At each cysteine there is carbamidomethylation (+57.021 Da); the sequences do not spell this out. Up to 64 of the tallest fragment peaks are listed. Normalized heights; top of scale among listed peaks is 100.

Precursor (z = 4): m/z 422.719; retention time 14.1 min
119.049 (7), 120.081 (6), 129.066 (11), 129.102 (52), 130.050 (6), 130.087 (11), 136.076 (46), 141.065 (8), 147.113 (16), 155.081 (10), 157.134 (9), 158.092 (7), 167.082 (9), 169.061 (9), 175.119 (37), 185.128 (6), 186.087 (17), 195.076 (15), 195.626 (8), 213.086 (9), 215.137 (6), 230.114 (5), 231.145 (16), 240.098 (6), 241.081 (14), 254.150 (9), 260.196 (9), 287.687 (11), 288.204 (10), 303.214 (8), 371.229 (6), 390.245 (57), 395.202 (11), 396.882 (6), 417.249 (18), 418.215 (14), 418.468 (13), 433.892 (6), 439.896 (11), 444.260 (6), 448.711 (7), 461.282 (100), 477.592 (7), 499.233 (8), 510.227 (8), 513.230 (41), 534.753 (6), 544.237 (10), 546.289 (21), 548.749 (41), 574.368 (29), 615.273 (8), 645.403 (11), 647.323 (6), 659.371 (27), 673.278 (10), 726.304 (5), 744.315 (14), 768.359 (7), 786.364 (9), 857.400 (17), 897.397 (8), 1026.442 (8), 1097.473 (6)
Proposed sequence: QELEREEEALASKR (confident)
Mods: none
Calculated mass: 1686.8537 Da
Species: Homo sapiens
Order taken from the database: Q1-E2, R5-E8
Fragment ions: internal AL-CO at 157.134; y1-NH3 at 158.092; y1 at 175.119; internal AL at 185.128; y3++ at 195.626; a2 at 230.114; y4++ at 231.145; b2-H2O at 240.098; b2-NH3 at 241.081; y5++ at 287.687; y2 at 303.214; y3 at 390.245; y10+++ at 396.882; precursor-H2O++++ at 418.215; precursor-H2O++++ M+1 at 418.468; y11+++ at 439.896; y4-NH3 at 444.260; b7-H2O++ at 448.711; y4 at 461.282; y12+++ at 477.592; b8-H2O++ at 513.230; internal EREE at 544.237; b9-H2O++ at 548.749; y5 at 574.368; y6 at 645.403; b6-NH3 at 768.359; b7-NH3 at 897.397; b8-NH3 at 1026.442; b9-NH3 at 1097.473

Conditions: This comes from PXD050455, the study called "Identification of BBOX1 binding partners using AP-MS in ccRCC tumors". Source organism: Homo sapiens. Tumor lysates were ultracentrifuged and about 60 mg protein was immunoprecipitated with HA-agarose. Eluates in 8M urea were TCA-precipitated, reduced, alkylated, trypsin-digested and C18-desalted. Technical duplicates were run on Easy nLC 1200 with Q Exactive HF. Sample conditions: material: cell-derived xenograft tumor; extract: HA-agarose immunoprecipitate, tryptic digest. Digestion protease: trypsin. Fragmentation was carried out by HCD, with Q Exactive HF as the instrument.